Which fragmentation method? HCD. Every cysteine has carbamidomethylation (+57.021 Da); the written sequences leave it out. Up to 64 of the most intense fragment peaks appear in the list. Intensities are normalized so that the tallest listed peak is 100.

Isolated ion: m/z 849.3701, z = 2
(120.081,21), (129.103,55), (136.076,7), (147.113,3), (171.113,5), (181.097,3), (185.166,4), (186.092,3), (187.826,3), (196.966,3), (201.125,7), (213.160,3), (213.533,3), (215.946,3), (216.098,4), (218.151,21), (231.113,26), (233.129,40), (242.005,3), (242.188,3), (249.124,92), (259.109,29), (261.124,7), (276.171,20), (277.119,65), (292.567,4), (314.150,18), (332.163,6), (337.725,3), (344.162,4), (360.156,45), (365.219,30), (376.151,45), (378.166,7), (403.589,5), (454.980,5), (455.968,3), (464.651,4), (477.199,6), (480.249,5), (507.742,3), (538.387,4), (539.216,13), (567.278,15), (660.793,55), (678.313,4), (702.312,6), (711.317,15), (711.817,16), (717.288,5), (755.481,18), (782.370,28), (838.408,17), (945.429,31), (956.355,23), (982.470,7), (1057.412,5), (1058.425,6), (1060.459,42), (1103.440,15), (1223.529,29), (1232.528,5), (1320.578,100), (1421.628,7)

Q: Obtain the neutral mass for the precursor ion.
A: Neutral mass: 1696.726 Da; formula: (m/z − 1.00728) × 2.

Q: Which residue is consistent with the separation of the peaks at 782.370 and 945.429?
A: The observed gap, 163.059, agrees with the residue mass of tyrosine (Y), 163.063.

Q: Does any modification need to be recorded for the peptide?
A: Modifications to report: none.

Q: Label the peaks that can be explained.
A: 218.151 is y2+ +KA; 365.219 is y3+ +F; 480.249 is y4+ +D; 567.278 is y5+ +S; 782.370 is y7+ +SQ; 945.429 is y8+ +Y; 1060.459 is y9+ +D; 1223.529 is y10+ +Y; 1320.578 is y11+ +P; 660.793 is y11++; 1421.628 is y12+ +T; 711.317 is y12++; 277.119 is b2+ +EF; 378.166 is b3+ +T; 201.125 is y2-NH3+; 678.313 is y6-NH3+; 702.312 is y12-H2O++; 259.109 is b2-H2O+; 360.156 is b3-H2O+; 249.124 is a2+; 216.098 is SQ internal; 233.129 is PY-CO internal; 261.124 is PY internal; 276.171 is FK internal; 376.151 is PYD internal; 477.199 is TPYD internal; 539.216 is PYDY internal; 120.081 is imm(F); 136.076 is imm(Y); 711.817 is y12++ isotope

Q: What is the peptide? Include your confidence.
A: EFTPYDYSQSDFKA (0.99)

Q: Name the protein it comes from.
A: Exosome complex component 10 (EXOSC10, Q01780), residues 814 to 827.

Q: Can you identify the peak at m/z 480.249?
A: m/z: 480.249 | Ion: y4+ | Description: the last 4 residues (DFKA), charge 1+

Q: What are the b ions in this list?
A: b2 and b3.